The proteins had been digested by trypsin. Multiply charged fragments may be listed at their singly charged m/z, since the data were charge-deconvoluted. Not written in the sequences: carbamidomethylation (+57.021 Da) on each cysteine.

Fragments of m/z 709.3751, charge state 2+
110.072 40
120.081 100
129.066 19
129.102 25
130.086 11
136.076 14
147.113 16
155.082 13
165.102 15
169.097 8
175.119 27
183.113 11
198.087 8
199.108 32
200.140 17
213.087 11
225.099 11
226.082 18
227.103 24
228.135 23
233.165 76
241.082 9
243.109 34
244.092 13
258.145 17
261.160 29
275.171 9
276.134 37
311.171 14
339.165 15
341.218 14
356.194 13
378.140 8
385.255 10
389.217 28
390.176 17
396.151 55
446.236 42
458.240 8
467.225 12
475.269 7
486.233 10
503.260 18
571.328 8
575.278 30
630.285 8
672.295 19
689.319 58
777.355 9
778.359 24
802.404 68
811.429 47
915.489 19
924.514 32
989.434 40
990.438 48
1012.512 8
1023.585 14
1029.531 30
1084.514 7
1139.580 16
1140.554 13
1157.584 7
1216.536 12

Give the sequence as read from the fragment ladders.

Precursor m/z 709.3751 at 2+ works out to 1416.736 Da neutral mass.

y series read C-terminus first; origin at water plus a proton (19.018):
y1 147.113: +128.095 = K
y2 275.171: +128.058 = Q
y4 446.236: +171.065 = a gap that fits G + N (order open)
y5 575.278: +129.042 = E
y6 689.319: +114.041 = N
y7 802.404: +113.085 = L/I
y8 915.489: +113.085 = L/I
y10 1157.584: +242.095 = a gap that fits N + Q (order open)
End of the y ladder to MH+: 260.16 = a gap that fits F + L/I (order open)

Reading the b ions from the N-terminus, with a proton (1.007) as the start:
b2 261.160: +260.153 = a gap that fits F + L/I (order open)
b3 389.217: +128.057 = Q
b4 503.260: +114.043 = N
b? 1029.531: +526.271 = residues not identified by this step
The gap from the last b ion to the whole peptide (MH+, less water) is 370.20, which corresponds to residues not identified by this step

The complement of y 446.236 lies 57.02 from b 1029.531: G
The complement of y 275.171 lies 114.05 from b 1029.531: N

Combined: <gap 260.153>QNLLNEGNQK. These steps give only the mass of each gap. L stands for leucine or isoleucine, which have the same mass.

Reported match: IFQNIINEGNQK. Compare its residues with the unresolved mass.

260.153: IF, 260.152 by calculation
Whole peptide: calculated 1416.736 Da, measured 1416.736.

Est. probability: 99%
What each peak is: immonium F (120.081), y1-H2O+ (129.102), y1-NH3+ (130.086), y1+ (147.113), NI-CO internal (200.140), NE-H2O internal (226.082), NI internal (228.135), a2+ (233.165), QN internal (243.109), NE internal (244.092), y2-NH3+ (258.145), b2+ (261.160), y2+ (275.171), FQ internal (276.134), NII internal (341.218), QNI internal (356.194), b3+ (389.217), FQN internal (390.176), y4+ (446.236), a4+ (475.269), b4-NH3+ (486.233), b4+ (503.260), y5+ (575.278), y6-NH3+ (672.295), y6+ (689.319), y7+ (802.404), y8+ (915.489), b9-NH3+ (1012.512), b9+ (1029.531), y10-H2O+ (1139.580), y10-NH3+ (1140.554), y10+ (1157.584)